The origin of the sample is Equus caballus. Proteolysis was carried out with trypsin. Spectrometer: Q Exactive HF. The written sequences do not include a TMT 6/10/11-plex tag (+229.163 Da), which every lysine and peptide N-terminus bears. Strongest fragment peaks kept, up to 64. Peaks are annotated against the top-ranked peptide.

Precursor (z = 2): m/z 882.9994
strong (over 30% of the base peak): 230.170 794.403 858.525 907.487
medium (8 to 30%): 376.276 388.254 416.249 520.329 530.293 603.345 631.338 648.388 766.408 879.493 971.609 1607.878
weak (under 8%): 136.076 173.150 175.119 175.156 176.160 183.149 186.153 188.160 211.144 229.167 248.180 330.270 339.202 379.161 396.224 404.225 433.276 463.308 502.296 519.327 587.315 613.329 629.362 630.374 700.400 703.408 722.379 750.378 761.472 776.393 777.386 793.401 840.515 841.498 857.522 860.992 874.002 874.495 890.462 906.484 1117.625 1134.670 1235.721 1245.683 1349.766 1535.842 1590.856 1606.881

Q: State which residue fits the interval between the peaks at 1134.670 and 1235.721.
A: They sit 101.051 apart, and that matches threonine (T) (residue mass 101.048).

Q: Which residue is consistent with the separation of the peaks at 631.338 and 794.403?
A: Taking the difference yields 163.065, in agreement with tyrosine (Y), residue mass 163.063.

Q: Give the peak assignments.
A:
- y1, 376.276
- y2, 463.308
- y3, 520.329
- y4, 648.388
- y5, 761.472
- y6, 858.525
- y7, 971.609
- y8, 1134.670
- y9, 1235.721
- y10, 1349.766
- b1, 416.249
- b2, 530.293
- b3, 631.338
- b4, 794.403
- b5, 907.487
- b7, 1117.625
- b8, 1245.683
- y4-H2O, 630.374
- y6-H2O, 840.515
- y6-NH3, 841.498
- b3-H2O, 613.329
- b4-H2O, 776.393
- b5-NH3, 890.462
- a1, 388.254
- a2, 502.296
- a3, 603.345
- a4, 766.408
- a5, 879.493
- precursor-H2O^2, 874.002
- precursor-NH3^2, 874.495
- internal IP-CO, 183.149
- internal IP, 211.144
- internal PLQ, 339.202
- internal NTY, 379.161
- internal PLQG, 396.224
- Y immonium, 136.076
- intact tag, 230.170
- b4-H2O isotope, 777.386

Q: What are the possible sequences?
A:
- WNTYIPLQGSK (confidence 99%)

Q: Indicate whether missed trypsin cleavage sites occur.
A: It has none.

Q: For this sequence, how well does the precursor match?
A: The deviation from the calculated m/z of 883.0061 is -7.6 ppm.